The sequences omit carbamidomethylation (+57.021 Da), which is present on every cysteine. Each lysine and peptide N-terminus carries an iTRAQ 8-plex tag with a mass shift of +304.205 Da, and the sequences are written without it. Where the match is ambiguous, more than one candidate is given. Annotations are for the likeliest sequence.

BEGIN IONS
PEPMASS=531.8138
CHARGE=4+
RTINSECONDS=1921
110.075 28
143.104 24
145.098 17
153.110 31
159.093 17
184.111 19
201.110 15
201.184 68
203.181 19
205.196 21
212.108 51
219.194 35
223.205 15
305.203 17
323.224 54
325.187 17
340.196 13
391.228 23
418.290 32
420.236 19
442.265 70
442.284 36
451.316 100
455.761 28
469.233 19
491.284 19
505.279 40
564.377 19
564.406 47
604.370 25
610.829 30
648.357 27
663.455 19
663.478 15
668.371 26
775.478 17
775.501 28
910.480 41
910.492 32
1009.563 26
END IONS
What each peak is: {"y1+ +K": 451.32, "y2+ +I": 564.41, "y3+ +V": 663.48, "b1+ +H": 442.27, "b3+ +PE": 668.37, "b4++ +I": 391.23, "b5+ +E": 910.49, "b6+ +V": 1009.56, "b6++": 505.28, "b8++ +PN": 610.83, "int(PNL)": 325.19}
Ranking: {"HPEIEVPNLQVIK": "99%"}
Mods: only the fixed ones; Elemental formula: C83[13C]14H162N24[15N]2O26; Explained intensity: 36%; Cleavages seen: 9 of 12; Source protein: Plectin/eS10 N-terminal domain-containing protein (Ahy_A03g012680, A0A445DU58); Species: Arachis hypogaea

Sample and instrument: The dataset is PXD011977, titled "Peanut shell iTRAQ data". Sample: Arachis hypogaea. Cleaved with trypsin. Instrument of acquisition: TripleTOF 5600.